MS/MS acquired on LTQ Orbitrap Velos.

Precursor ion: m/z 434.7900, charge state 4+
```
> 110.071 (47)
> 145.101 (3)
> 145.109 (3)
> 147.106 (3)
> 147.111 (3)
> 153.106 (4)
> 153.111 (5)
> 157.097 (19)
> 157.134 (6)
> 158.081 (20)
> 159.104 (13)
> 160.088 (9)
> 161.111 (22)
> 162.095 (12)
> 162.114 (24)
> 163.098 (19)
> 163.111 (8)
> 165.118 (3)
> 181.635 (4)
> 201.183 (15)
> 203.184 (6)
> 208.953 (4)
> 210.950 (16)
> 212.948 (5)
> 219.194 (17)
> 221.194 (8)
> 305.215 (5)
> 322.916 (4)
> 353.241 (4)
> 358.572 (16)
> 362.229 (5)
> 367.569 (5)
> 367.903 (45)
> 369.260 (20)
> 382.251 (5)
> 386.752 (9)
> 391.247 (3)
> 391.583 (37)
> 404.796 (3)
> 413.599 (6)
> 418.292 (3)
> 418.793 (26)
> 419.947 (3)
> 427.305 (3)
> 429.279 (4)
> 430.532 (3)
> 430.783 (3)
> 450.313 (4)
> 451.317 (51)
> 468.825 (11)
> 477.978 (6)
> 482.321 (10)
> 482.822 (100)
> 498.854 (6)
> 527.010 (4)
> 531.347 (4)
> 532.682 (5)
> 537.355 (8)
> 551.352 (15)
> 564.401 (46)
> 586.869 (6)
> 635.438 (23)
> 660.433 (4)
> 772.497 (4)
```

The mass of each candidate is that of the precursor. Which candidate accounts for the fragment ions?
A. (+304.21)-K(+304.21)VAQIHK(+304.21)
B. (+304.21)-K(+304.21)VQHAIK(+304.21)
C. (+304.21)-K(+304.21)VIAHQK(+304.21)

Choose B, (+304.21)-K(+304.21)VQHAIK(+304.21).

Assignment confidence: high
Assignments: 451.317: y1, 564.401: y2, 635.438: y3, 772.497: y4, 386.752: y4(2+), 369.260: b1(2+), 418.793: b2(2+), 482.822: b3(2+), 551.352: b4(2+), 367.903: b4(3+), 586.869: b5(2+), 391.583: b5(3+), 429.279: b6(3+), 430.532: parent-NH3(4+), 110.071: imm. H, 305.215: cleaved tag, 430.783: parent-NH3(4+)+i